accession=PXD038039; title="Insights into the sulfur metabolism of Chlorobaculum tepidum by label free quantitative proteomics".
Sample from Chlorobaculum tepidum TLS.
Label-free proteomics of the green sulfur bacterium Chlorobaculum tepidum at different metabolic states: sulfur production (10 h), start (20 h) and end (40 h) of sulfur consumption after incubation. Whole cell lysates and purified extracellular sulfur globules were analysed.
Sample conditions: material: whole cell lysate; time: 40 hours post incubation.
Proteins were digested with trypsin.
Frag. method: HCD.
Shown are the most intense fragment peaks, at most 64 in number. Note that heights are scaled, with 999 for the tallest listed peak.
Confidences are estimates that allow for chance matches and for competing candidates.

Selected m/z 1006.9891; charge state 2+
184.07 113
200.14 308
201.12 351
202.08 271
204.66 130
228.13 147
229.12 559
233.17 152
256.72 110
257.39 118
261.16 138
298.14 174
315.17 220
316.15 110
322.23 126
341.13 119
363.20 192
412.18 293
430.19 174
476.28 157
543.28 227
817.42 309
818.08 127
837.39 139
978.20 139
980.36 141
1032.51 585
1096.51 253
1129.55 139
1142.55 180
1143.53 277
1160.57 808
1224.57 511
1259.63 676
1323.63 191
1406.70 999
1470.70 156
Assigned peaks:
1406.70: y13-CH4SO
1160.57: y11-CH4SO
1259.63: y12-CH4SO
1032.51: y10-CH4SO
229.12: b2
1224.57: y11
201.12: a2
817.42: y8-CH4SO
412.18: b4-H2O
1096.51: y10
543.28: b5
315.17: internal-LSN
363.20: y3
1323.63: y12
298.14: b3-H2O
430.19: b4
476.28: y4
1470.70: y13
316.15: b3
Putative IDs:
1. DLSNIFVQSQGM[Oxidation]NSLTSR: 99%
Mods: oxidation on M12
Formula: C83H137N25O31S
Monoisotopic mass: 2011.9633 Da
Error: +0.2 ppm
Intensity explained: 71%
Protein: AcrB/AcrD/AcrF family protein (CT2047, Q8KAV4)
Protein positions: 795-812
Protein's organism: Chlorobaculum tepidum
Residues the ladder does not order: D1-L2, S9-S14, T16-R18